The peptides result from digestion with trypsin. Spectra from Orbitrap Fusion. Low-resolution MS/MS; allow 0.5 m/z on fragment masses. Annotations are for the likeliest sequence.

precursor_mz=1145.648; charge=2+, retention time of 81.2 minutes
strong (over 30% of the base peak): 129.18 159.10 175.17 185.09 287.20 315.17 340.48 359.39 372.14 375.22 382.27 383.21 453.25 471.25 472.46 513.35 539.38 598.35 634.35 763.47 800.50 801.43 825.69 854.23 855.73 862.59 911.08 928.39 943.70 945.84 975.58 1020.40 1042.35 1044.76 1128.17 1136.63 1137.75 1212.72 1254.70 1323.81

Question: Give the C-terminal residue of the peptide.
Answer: Arginine [R].

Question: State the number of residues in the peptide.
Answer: Residues: 23.

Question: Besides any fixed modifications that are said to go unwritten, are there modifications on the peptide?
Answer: None to report.

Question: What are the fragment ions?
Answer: 175.17: y1 +R | 375.22: y3 +LS | 800.50: y7 | 1212.72: y11 | 825.69: y15²⁺ | 854.23: y16²⁺ +G | 159.10: b2 +SA | 287.20: b4 +GA | 471.25: b6 +IA | 382.27: b5-H2O | 453.25: b6-H2O | 1136.63: p-H2O²⁺ | 801.43: y7 M+1

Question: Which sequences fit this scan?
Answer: SAGAIAIGPVLQGLNKPVNDLSR (99%)